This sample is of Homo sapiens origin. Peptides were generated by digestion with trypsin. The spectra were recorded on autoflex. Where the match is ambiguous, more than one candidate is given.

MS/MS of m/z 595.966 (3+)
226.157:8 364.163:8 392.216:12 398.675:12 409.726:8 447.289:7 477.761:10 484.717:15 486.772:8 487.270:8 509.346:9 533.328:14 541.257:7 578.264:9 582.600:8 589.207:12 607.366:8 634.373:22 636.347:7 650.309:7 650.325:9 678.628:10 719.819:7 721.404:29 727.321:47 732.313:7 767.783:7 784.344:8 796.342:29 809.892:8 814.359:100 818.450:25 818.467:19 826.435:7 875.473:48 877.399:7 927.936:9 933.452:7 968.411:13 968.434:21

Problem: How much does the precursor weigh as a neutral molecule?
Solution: It comes to 1784.876 Da, via (m/z − 1.00728) × 3.

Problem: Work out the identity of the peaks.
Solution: 533.328 -> y5, 634.373 -> y6, 721.404 -> y7, 818.467 -> y8, 875.473 -> y9, 486.772 -> y10++, 226.157 -> b2, 727.321 -> b6, 364.163 -> b6++, 814.359 -> b7, 968.434 -> b9, 484.717 -> b9++, 477.761 -> y10-H2O++, 796.342 -> b7-H2O, 398.675 -> b7-H2O++, 487.270 -> y10++ 13C

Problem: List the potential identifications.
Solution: KPQEEDSPGPSTSSVLK, probability 99%

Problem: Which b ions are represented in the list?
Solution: b2, b6, b7 and b9.

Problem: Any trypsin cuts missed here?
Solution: No missed cleavages.